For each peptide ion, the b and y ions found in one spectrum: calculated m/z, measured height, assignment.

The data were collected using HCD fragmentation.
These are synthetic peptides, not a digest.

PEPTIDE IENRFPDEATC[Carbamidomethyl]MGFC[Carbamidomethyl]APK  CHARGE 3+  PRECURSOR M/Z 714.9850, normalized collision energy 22
147.113 5 y1
243.134 6 b2
244.166 27 y2
315.203 7 y3
436.717 4 b7++
475.233 8 y4
485.701 31 y8++
501.238 13 b8++
536.225 24 y9++
536.757 31 b9++
587.280 41 b10++
622.302 24 y5
660.346 6 b5
667.296 32 b11++
679.323 100 y6
732.816 17 b12++
742.304 7 y13++
761.327 17 b13++
810.364 72 y7
950.395 7 b16++
950.911 24 y16++
970.394 61 y8
1001.469 29 b8
1071.442 26 y9
1072.506 24 b9
1173.553 12 b10

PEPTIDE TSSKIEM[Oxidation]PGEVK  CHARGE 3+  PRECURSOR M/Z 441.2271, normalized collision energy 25
147.113 9 y1
189.087 30 b2
246.181 23 y2
265.153 13 y5++
276.119 1 b3
323.674 2 b6++
338.670 2 y6++
375.224 1 y3
397.192 7 b7++
403.192 1 y7++
404.214 1 b4
432.245 5 y4
445.718 1 b8++
459.734 1 y8++
474.229 1 b9++
517.298 2 b5
523.781 12 y9++
529.298 60 y5
538.750 1 b10++
567.297 100 y10++
588.284 1 b11++
610.813 84 y11++
646.341 6 b6
676.333 5 y6
793.376 4 b7
805.376 10 y7
890.429 1 b8
918.460 11 y8
947.450 1 b9
1046.555 1 y9
1076.493 1 b10

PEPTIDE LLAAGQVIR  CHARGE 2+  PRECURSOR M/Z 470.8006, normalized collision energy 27
175.119 2 y1
227.175 29 b2
286.679 1 y5++
288.203 1 y2
298.213 8 b3
322.198 1 y6++
357.716 2 y7++
369.250 1 b4
387.271 2 y3
414.259 3 y8++
515.330 2 y4
554.330 1 b6
572.352 20 y5
643.389 27 y6
653.398 1 b7
714.426 100 y7
766.482 1 b8
827.510 8 y8

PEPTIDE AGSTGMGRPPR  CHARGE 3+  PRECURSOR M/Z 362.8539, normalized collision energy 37
129.066 42 b2
175.119 84 y1
185.116 3 y3++
216.098 6 b3
263.166 3 y4++
272.172 19 y2
291.677 13 y5++
357.197 13 y6++
369.224 100 y3
385.708 68 y7++
436.232 29 y8++
479.748 19 y9++
508.259 22 y10++
582.347 7 y5
713.388 3 y6
770.409 6 y7

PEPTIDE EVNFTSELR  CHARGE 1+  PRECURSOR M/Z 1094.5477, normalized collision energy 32
175.119 100 y1
229.118 19 b2
288.203 97 y2
343.161 47 b3
490.230 25 b4
752.394 15 y6
965.505 49 y8

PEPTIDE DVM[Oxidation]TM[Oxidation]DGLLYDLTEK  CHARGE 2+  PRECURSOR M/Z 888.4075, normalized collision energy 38
147.113 56 y1
215.103 78 b2
276.155 36 y2
362.138 48 b3
377.203 100 y3
463.186 8 b4
490.287 70 y4
605.314 62 y5
768.377 76 y6
881.461 50 y7
994.546 11 y8
1051.567 27 y9
1166.594 20 y10

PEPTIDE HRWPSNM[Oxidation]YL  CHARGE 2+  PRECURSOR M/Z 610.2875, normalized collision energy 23
294.167 34 b2
295.165 16 y2
442.201 8 y3
463.208 80 b7++
480.247 19 b3
544.740 100 b8++
740.328 17 y6
778.374 10 b6
925.410 26 b7
926.408 41 y7
1082.509 13 y8

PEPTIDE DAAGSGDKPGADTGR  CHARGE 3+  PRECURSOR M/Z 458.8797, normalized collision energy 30
175.119 6 y1
187.071 76 b2
232.140 1 y2
258.108 13 b3
315.130 4 b4
333.188 23 y3
337.167 7 y7++
401.214 16 y8++
402.162 1 b5
448.215 4 y4
458.728 5 y9++
487.239 20 y10++
519.252 3 y5
530.755 29 y11++
559.265 100 y12++
576.274 9 y6
594.784 81 y13++
673.326 94 y7
801.421 4 y8
856.380 3 b10
916.448 1 y9

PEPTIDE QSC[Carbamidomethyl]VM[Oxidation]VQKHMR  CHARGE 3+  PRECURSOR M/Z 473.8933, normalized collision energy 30
175.119 31 y1
216.098 9 b2
306.159 11 y2
399.724 10 y6++
443.218 35 y3
473.241 100 y7++
522.776 45 y8++
571.313 30 y4
602.791 21 y9++
646.307 10 y10++
699.372 28 y5
798.440 7 y6

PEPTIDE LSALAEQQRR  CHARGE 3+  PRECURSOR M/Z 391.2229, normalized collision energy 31
175.119 9 y1
201.123 11 b2
272.160 3 b3
294.172 5 y4++
358.694 1 y5++
394.212 11 y6++
450.754 17 y7++
486.273 52 y8++
529.789 100 y9++
716.380 1 y5
787.417 1 y6

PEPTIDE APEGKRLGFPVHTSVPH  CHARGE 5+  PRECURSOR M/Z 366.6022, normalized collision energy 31
156.077 100 y1
169.097 4 b2
253.130 100 y2
270.642 2 y5++
291.824 2 y8+++
339.172 25 y6++
352.198 6 y3
388.706 2 y7++
437.233 8 y8++
439.230 8 y4
449.582 1 y12+++
464.258 6 b13+++
492.281 14 y13+++
511.288 7 y14+++
540.278 16 y5
554.302 9 y15+++
576.830 1 b11++
645.359 1 b12++
677.337 9 y6
695.883 9 b13++